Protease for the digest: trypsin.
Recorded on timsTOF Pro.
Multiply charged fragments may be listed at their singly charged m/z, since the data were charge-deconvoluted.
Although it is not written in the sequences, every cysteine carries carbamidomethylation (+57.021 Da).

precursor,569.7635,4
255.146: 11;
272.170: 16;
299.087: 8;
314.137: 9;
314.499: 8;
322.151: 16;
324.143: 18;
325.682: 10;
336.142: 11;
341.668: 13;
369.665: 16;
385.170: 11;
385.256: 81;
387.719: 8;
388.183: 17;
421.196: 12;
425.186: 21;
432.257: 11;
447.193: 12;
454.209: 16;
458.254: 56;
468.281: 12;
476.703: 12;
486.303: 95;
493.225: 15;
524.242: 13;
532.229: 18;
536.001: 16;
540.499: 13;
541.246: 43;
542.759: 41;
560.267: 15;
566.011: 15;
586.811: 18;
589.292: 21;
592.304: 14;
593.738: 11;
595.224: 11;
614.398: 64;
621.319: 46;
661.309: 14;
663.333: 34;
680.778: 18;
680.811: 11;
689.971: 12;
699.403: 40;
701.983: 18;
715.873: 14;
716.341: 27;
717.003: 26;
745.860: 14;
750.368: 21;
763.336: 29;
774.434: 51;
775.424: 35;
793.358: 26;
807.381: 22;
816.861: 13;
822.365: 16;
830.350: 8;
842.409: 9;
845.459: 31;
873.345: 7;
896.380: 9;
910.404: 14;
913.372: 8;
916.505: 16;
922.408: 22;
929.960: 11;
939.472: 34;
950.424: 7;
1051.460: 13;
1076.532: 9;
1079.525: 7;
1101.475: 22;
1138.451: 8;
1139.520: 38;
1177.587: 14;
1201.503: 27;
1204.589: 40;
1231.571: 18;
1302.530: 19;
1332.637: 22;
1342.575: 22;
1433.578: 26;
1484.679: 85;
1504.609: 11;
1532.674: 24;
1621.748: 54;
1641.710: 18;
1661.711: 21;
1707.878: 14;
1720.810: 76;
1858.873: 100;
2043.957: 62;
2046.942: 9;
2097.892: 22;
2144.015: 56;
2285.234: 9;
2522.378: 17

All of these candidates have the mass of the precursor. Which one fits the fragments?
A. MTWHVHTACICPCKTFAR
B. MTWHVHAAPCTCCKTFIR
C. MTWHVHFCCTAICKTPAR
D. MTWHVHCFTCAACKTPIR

D: MTWHVHCFTCAACKTPIR.

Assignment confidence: 0.98
Explained peaks: 385.256 = y3, 387.719 = y6++, 476.703 = b7++, 486.303 = y4, 541.246 = y13+++, 589.292 = y10++, 614.398 = y5, 680.778 = b10++, 774.434 = y6, 845.459 = y7, 916.505 = y8, 1051.460 = b17++, 1076.532 = y9, 1177.587 = y10, 1484.679 = y12, 1621.748 = y13, 1720.810 = y14, 2043.957 = y16